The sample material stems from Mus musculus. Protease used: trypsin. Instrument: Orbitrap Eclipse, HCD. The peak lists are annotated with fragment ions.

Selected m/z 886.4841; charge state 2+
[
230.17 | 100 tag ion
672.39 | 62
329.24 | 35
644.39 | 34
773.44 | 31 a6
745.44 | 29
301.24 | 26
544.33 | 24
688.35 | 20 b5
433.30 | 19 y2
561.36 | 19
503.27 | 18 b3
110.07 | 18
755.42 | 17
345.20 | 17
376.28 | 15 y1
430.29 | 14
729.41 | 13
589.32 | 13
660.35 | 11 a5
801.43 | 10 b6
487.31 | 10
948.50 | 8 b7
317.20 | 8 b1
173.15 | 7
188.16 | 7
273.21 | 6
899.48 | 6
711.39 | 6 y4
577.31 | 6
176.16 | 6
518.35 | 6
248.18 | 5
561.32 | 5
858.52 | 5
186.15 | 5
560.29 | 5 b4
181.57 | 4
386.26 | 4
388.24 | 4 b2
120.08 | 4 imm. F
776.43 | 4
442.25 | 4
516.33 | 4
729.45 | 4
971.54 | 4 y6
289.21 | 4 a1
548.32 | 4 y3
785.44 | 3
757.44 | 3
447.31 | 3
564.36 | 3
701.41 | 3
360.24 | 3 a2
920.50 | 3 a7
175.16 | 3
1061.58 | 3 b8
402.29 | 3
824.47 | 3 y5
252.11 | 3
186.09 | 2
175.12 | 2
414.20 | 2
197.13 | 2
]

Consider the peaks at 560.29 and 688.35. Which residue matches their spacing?
Gap 128.06: glutamine (Q), residue mass 128.06.

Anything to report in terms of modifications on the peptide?
Yes, namely a TMT 6/10/11-plex tag on the N-terminus and a TMT 6/10/11-plex tag on K12.

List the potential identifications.
(tmt)-SADGQIFIYDGK(tmt), probability 99%

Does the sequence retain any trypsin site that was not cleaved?
No missed cleavages.

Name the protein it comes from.
WD repeat-containing protein 1 (Wdr1, O88342), residues 208 to 219.

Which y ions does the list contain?
y1, y2, y3, y4, y5 and y6.